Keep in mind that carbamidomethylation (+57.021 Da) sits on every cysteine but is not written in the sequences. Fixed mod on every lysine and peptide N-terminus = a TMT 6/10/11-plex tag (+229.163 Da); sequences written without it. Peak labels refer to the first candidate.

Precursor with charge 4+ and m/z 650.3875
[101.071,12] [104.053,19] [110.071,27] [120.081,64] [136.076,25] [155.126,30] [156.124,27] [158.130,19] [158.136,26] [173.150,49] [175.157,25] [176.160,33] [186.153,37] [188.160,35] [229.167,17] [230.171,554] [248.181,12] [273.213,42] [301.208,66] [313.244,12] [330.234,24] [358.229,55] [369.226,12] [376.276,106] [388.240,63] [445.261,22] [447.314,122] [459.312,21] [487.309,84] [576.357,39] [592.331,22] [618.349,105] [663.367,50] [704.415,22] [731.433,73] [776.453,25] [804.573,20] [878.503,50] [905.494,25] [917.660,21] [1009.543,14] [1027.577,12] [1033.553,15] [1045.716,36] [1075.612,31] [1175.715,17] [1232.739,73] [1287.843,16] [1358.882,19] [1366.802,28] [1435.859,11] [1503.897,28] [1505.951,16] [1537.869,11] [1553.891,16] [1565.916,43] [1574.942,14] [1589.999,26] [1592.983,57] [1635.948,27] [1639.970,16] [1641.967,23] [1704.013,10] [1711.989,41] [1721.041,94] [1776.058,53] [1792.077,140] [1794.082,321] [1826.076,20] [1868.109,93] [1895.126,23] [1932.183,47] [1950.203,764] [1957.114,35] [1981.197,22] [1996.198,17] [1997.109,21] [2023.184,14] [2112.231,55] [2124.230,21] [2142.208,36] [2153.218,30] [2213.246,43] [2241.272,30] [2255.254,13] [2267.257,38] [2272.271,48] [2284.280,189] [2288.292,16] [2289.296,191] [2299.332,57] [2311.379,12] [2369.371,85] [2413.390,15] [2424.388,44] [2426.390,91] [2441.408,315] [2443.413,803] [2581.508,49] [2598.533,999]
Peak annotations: 376.276: y1, 447.314: y2, 576.357: y3, 704.415: y4, 1175.715: y6, 1232.739: y7, 1589.999: y8, 1721.041: y9, 1868.109: y10, 1981.197: y11, 2112.231: y12, 301.208: b1, 388.240: b2, 487.309: b3, 618.349: b4, 731.433: b5, 878.503: b6, 1009.543: b7, 1366.802: b8, 1537.869: b10, 1895.126: b11, 2023.184: b12, 1704.013: y9-NH3, 273.213: a1, 459.312: a3, 2598.533: parent, 101.071: imm. Q, 104.053: imm. M, 120.081: imm. F, 230.171: whole tag
Candidates:
* ASVMLFMKGNKQEAK | 99%
PTMs: only the fixed ones
Cleavages seen: 14 of 14
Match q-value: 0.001
Protein: Glutaredoxin-3 (GLRX3, O76003)
Residues whose order the peaks leave open: none

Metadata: Source organism: Homo sapiens. Experimental condition: strain: iPSC line with NKX2-1 GFP and SFTPC tdTomato reporters; material: iPSC-derived alveolar epithelial type 2 cells; genotype: doxycycline-inducible KRAS G12D in AAVS1; extract: whole proteome; tmt mix: doxycycline vs vehicle. The enzyme used for digestion was trypsin. What were the spectra measured on? Q Exactive HF-X. Where isotope peaks gave a fragment's charge, it was converted to its singly charged m/z.